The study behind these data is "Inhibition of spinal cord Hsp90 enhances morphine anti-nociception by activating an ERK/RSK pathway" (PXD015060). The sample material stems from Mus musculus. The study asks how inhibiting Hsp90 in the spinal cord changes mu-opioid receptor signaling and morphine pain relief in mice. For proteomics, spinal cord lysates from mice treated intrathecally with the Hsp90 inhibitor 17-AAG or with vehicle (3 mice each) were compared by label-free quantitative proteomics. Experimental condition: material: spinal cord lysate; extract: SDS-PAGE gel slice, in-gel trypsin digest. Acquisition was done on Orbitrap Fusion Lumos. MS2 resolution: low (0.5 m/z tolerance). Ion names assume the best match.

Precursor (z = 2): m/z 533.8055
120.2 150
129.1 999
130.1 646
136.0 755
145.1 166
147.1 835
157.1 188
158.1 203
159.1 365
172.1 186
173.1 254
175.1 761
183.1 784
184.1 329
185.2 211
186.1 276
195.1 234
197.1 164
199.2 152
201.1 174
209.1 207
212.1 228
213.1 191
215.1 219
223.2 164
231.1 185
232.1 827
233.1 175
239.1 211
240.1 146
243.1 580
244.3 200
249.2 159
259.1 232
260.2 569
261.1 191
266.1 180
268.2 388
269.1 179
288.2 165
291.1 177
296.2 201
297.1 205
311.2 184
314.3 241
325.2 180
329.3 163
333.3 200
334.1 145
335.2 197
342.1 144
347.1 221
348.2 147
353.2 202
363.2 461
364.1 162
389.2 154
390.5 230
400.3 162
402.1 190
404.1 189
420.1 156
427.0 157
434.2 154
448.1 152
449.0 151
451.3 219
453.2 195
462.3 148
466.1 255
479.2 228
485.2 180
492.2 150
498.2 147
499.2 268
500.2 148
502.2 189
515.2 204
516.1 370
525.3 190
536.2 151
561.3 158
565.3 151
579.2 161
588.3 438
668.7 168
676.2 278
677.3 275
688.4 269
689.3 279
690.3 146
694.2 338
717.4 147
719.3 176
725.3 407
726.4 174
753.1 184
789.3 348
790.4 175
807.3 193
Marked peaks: 147.1 y1; 260.2 y2; 502.2 y4; 186.1 b2; 353.2 b3; 466.1 b4; 565.3 b5; 807.3 b7; 129.1 y1-18; 335.2 b3-18; 158.1 a2; 325.2 a3
Leading candidate: KGS(ph)LVKNLK (0.65)
Observed mass: 1065.596 Da